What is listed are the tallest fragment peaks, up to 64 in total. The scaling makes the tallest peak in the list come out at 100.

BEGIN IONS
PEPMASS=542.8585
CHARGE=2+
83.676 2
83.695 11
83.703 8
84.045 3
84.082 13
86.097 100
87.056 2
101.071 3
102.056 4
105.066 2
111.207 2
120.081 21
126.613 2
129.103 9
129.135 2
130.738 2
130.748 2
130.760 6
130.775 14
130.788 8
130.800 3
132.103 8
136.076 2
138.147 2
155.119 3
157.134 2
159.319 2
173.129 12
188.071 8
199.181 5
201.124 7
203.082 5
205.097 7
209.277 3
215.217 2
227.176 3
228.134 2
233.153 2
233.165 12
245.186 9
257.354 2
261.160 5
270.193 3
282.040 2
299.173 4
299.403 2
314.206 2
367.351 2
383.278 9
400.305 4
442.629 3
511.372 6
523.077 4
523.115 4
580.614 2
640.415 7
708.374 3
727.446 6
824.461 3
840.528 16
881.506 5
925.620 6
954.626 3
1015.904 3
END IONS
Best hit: RLLKESLLL (very high, 99%)
Mass error: +0.8 ppm
Protein match: Spectrin alpha chain, erythrocytic 1 (SPTA1, P02549)
Organism: Homo sapiens
Residues the ladder does not order: R1-L2
Peak annotations:
imm. L/I 86.10
b7 840.53
imm. K-NH3 84.08
y2 245.19
b3 383.28
y1 132.10
b5 640.42
b4 511.37
b6 727.45
imm. E 102.06
imm. E-H2O 84.05
y2-H2O 227.18
b2 270.19
SLL internal 314.21

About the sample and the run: Sample source (organism): Homo sapiens. Sample conditions: material: leukemic blasts; clinical group: acute myeloid leukemia; extract: MHC class I peptides. Sample preparation did not include digestion with a protease. Data were collected on Q Exactive HF.